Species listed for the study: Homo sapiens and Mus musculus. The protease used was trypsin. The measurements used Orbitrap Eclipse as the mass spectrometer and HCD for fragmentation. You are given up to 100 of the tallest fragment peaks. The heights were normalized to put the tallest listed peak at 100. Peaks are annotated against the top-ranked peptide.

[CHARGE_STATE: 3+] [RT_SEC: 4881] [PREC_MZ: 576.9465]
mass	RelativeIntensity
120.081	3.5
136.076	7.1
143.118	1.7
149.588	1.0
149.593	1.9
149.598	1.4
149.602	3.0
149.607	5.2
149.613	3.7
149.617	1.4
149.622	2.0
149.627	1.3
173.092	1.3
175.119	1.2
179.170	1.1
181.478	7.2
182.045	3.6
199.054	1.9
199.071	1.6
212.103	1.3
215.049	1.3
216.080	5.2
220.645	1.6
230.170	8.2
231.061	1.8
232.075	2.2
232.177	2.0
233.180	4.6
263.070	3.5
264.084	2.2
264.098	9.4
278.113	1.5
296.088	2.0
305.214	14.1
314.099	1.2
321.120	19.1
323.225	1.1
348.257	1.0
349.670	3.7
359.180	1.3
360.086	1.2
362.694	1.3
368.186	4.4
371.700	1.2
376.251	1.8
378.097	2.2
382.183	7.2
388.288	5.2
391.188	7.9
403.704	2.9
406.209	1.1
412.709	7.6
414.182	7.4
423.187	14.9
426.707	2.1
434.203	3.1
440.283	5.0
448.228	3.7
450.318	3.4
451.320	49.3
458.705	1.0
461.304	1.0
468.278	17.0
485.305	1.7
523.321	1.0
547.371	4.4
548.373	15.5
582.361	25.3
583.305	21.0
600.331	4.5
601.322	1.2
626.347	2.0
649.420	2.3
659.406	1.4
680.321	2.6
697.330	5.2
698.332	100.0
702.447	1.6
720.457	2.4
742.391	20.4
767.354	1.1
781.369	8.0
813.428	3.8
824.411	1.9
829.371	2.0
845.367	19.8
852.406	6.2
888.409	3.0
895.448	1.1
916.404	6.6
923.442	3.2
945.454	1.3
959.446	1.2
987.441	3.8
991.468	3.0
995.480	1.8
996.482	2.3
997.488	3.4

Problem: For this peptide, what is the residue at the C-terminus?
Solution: K, lysine.

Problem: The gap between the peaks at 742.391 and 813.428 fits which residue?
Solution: It works out to 71.037, which fits alanine (A) (residue mass 71.037).

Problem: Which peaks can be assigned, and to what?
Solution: 136.076 immonium Y | 231.061 DD internal | 232.075 AC(cam) internal | 263.070 DM(ox) internal | 305.214 whole tag | 371.700 y_3^2 | 378.097 DDM(ox) internal | 440.283 a_1 | 451.320 y_1 | 468.278 b_1 | 582.361 y_2 | 583.305 b_2 | 680.321 b_3-18 | 698.332 b_3 | 742.391 y_3 | 781.369 b_4-64 | 813.428 y_4 | 845.367 b_4 | 852.406 b_5-64 | 888.409 a_5 | 916.404 b_5 | 923.442 b_6-64 | 959.446 a_6 | 987.441 b_6

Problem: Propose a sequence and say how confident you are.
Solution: (tmtpro)-YDDM(ox)AAC(cam)MK(tmtpro), probability 99%

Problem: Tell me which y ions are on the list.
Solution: y1, y2, y3 and y4.

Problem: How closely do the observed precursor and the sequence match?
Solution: The theoretical m/z is 576.9465, which gives an error of -0.1 ppm.

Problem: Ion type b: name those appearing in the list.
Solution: b1, b2, b3, b4, b5 and b6.

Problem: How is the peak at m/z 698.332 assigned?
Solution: The annotation at m/z 698.332 is b_3, which stands for the first 3 residues (YDD), charge 1+.